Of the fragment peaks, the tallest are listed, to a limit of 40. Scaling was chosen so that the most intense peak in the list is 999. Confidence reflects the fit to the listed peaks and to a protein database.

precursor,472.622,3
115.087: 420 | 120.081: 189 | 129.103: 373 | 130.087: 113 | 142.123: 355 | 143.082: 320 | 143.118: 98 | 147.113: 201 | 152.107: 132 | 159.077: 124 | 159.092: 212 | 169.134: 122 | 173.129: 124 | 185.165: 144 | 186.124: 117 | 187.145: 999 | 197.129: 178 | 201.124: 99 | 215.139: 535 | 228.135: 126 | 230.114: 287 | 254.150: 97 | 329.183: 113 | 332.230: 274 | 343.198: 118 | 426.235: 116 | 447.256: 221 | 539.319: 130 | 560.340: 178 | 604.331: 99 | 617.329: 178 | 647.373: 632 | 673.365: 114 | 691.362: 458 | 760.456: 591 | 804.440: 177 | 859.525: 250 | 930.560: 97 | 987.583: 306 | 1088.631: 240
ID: LTLTGAVLSLDGKK - high
Modifications: none
Formula: C63H114N16O20
Explained intensity: 67%
Bonds covered: 11 of 13
Protein: hydroxymethylbilane synthase (LOC116295972, A0A6P8HTS0)
Position in protein: 267-280
Measured neutral mass: 1414.844 Da
Explained peaks: 129.103 (y1-H2O), 130.087 (y1-NH3), 147.113 (y1), 159.077 (internal TG), 173.129 (internal LS-CO), 186.124 (internal GK), 187.145 (a2), 197.129 (b2-H2O), 201.124 (internal LS), 215.139 (b2), 228.135 (internal GAV), 230.114 (internal TGA), 329.183 (internal TGAV), 332.230 (y3), 343.198 (internal LTGA), 447.256 (y4), 539.319 (b6-H2O), 560.340 (y5), 647.373 (y6), 760.456 (y7), 859.525 (y8), 930.560 (y9), 987.583 (y10), 1088.631 (y11)

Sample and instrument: Sample organism: Actinia fragacea. Recorded for this sample: extract: SDT buffer protein extract, trypsin digest. Digest: trypsin. Which instrument and fragmentation? Q Exactive HF and HCD.